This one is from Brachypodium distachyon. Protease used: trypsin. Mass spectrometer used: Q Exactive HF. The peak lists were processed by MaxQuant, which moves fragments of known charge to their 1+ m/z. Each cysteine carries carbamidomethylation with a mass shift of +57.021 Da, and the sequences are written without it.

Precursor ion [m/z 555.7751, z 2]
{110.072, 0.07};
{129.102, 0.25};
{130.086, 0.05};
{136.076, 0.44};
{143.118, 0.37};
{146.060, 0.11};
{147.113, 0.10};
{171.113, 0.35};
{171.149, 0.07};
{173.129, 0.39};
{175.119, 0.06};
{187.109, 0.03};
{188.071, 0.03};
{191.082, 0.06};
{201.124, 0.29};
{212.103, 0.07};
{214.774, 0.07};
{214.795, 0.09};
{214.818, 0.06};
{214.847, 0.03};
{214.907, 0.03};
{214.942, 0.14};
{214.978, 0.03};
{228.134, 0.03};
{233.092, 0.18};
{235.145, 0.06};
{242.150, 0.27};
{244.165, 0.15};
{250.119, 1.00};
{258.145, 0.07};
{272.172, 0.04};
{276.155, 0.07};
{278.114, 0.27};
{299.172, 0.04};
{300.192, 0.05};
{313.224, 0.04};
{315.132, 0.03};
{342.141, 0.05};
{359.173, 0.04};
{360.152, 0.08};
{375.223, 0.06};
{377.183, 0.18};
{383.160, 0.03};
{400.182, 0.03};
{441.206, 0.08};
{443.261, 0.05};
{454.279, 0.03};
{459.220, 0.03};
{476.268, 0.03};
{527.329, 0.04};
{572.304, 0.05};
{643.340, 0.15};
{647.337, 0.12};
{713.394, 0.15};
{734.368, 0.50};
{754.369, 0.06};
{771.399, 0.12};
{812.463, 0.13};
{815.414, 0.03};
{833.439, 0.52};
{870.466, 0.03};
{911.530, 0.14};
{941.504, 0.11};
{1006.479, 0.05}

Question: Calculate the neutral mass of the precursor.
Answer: 1109.536 Da [(m/z − 1.00728) × 2].

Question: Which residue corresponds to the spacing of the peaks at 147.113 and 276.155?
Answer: The two peaks differ by 129.042; this matches glutamate (E), residue mass 129.043.

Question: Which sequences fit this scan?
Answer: NYVSGNTVEK, probability 99%

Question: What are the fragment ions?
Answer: y1-H2O at 129.10 | y1-NH3 at 130.09 | Imm-Y at 136.08 | y1 at 147.11 | int(TV-CO) at 173.13 | int(VS) at 187.11 | int(TV) at 201.12 | a2 at 250.12 | y2-H2O at 258.15 | y2 at 276.16 | b2 at 278.11 | b3-H2O at 359.17 | b3-NH3 at 360.15 | y3 at 375.22 | b3 at 377.18 | y4 at 476.27 | y5-H2O at 572.30 | y6 at 647.34 | y7 at 734.37 | y8 at 833.44

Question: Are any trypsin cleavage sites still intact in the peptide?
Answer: Missed cleavages: none.

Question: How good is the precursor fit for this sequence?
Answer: Referenced to the computed m/z of 555.7749, the error is +0.3 ppm.